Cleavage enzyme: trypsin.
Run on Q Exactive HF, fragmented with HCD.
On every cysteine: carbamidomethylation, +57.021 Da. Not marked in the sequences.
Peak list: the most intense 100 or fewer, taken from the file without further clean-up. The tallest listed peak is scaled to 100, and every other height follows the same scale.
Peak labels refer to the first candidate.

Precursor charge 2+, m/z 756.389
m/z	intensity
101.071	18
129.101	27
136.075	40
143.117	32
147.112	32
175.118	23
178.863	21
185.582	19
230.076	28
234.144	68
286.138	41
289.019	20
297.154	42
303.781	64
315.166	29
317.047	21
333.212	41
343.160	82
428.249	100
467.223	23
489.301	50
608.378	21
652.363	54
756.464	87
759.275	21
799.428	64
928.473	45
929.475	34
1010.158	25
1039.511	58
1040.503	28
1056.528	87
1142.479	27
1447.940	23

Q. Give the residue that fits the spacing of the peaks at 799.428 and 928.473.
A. With a residue mass of 129.043, glutamate (E) matches the gap of 129.045.

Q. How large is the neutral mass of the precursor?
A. Neutral mass = 2 × (m/z − 1.00728) = 1510.763 Da.

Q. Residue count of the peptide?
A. Peptide length = 14 residues.

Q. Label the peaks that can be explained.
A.
147.112 y1 +K
234.144 y2 +S
333.212 y3 +V
489.301 y5 +GV
652.363 y6 +Y
799.428 y7 +F
928.473 y8 +E
1056.528 y9 +Q
286.138 b3 +LGD
343.160 b4 +G
129.101 y1-H2O
1039.511 y9-NH3
143.117 a2
315.166 a4
230.076 int. GDG
467.223 int. FYGV
101.071 imm(Q)
136.075 imm(Y)
929.475 y8 isotope

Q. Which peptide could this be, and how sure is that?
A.
#1 LGDGIQEFYGVVSK 99%